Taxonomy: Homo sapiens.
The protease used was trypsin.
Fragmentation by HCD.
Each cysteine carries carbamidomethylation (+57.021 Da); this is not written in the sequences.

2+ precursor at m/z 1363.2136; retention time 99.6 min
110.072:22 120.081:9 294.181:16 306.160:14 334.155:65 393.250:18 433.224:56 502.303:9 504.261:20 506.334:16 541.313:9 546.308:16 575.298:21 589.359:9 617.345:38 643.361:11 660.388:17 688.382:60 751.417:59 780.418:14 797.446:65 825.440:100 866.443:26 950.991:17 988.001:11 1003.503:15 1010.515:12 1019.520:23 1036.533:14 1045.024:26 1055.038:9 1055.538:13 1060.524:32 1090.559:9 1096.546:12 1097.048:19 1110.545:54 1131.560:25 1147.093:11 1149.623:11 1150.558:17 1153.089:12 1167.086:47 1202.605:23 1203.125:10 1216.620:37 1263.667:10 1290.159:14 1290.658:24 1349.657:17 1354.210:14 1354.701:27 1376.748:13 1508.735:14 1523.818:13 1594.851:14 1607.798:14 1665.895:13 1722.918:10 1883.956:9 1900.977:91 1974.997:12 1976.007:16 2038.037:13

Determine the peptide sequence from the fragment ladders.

The precursor has m/z 1363.2136 and charge 2+, which gives a neutral mass of 2724.413 Da.

y ladder (C-terminus first), start = water + proton (19.018):
y2 294.181: +275.163 = tentatively F + K, order unknown
y3 393.250: +99.069 = V
y4 506.334: +113.084 = L/I
y? 751.417: +245.083 = tentatively M + N, order unknown
y? 866.443: +115.026 = D
y? 1003.503: +137.060 = H
y? 1060.524: +57.021 = G
y? 1131.560: +71.036 = A
y? 1202.605: +71.045 = A
y? 1349.657: +147.052 = F
y? 1900.977: +551.320 = an open gap
y? 2038.037: +137.060 = H
The gap from the last y ion to the whole peptide (MH+) is 687.38, which corresponds to an open gap

b series, N-terminal end first, starting from the mass of a proton (1.007):
b2 334.155: +333.148 = tentatively F + W, order unknown
b3 433.224: +99.069 = V
b4 546.308: +113.084 = L/I
b5 617.345: +71.037 = A
b6 688.382: +71.037 = A
b7 825.440: +137.058 = H
b9 1036.533: +211.093 = tentatively N + P, order unknown
b10 1149.623: +113.090 = L/I
b11 1263.667: +114.044 = N
b12 1376.748: +113.081 = L/I
b13 1523.818: +147.070 = F
b14 1594.851: +71.033 = A
b15 1665.895: +71.044 = A
b16 1722.918: +57.023 = G
b18 1974.997: +252.079 = tentatively D + H, order unknown

These steps get as far as <gap 333.148>VLAAH<gap 211.093>LNLFAAGHD<gap 245.083>LV<gap 275.163>, leaving the gaps open. L is written for L/I.

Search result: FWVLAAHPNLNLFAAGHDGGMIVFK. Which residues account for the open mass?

333.148 = FW (calculated 333.148)
211.093 = PN (calculated 211.096)
245.083 = GGM (calculated 245.083)
275.163 = FK (calculated 275.163)
Total: 2724.400 Da calculated, 2724.413 Da from the precursor.

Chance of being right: 0.99
Ions assigned: y2 294.181, y3 393.250, y4 506.334, y7 751.417, y8 866.443, y9 1003.503, y10 1060.524, y11 1131.560, y12 1202.605, y13 1349.657, y18 1900.977, y18++ 950.991, y19 2038.037, y19++ 1019.520, y20++ 1055.038, y21++ 1090.559, y22++ 1147.093, b2 334.155, b3 433.224, b4 546.308, b5 617.345, b6 688.382, b7 825.440, b9 1036.533, b10 1149.623, b11 1263.667, b12 1376.748, b13 1523.818, b14 1594.851, b15 1665.895, b16 1722.918, b18 1974.997, b18++ 988.001, b20++ 1045.024, b21++ 1110.545, b22++ 1167.086, b23++ 1216.620, b24++ 1290.159, y18-NH3 1883.956, y19-H2O++ 1010.515, a2 306.160, a6 660.388, a7 797.446, parent-H2O++ 1354.210, parent-NH3++ 1354.701, imm(H) 110.072, imm(F) 120.081, y20++ M+1 1055.538, b24++ M+1 1290.658, b18 M+1 1976.007